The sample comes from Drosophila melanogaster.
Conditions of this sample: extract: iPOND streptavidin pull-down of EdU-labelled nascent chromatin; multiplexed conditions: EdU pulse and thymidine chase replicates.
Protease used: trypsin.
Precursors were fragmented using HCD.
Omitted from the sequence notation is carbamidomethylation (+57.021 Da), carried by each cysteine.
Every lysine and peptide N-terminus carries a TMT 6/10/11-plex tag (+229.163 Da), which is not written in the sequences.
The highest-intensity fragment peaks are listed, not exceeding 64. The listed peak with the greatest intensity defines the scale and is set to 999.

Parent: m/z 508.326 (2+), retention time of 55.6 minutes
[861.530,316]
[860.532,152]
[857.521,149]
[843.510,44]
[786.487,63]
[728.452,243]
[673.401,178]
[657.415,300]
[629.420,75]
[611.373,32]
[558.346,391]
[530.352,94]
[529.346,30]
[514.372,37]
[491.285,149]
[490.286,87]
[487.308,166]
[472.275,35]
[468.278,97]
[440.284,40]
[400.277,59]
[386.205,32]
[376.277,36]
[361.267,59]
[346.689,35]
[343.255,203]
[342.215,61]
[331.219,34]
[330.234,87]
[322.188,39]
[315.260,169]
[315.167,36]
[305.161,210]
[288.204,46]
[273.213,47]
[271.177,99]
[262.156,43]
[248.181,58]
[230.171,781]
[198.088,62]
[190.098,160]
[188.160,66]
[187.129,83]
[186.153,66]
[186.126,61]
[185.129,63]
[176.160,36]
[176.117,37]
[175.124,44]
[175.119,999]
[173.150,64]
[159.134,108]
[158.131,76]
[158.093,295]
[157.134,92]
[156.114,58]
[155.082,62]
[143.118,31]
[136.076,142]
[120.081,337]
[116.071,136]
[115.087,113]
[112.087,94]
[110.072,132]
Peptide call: IGSAVALR (99%)
Chemical formula: C42[13C]4H83N12[15N]O12 | Bond coverage: 7 of 7 | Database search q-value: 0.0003 | Source protein: C-terminal-binding protein (CtBP, O46036) | Protein positions: 185-192 | Order taken from the database: none
Peak labels: 175.119 = y1, 288.204 = y2, 529.346 = y5, 673.401 = y7, 343.255 = b1, 400.277 = b2, 487.308 = b3, 558.346 = b4, 657.415 = b5, 728.452 = b6, 158.093 = y1-NH3, 271.177 = y2-NH3, 342.215 = y3-NH3, 315.260 = a1, 530.352 = a4, 629.420 = a5, 315.167 = int(GSAV), 112.087 = imm. R-NH3, 230.171 = intact tag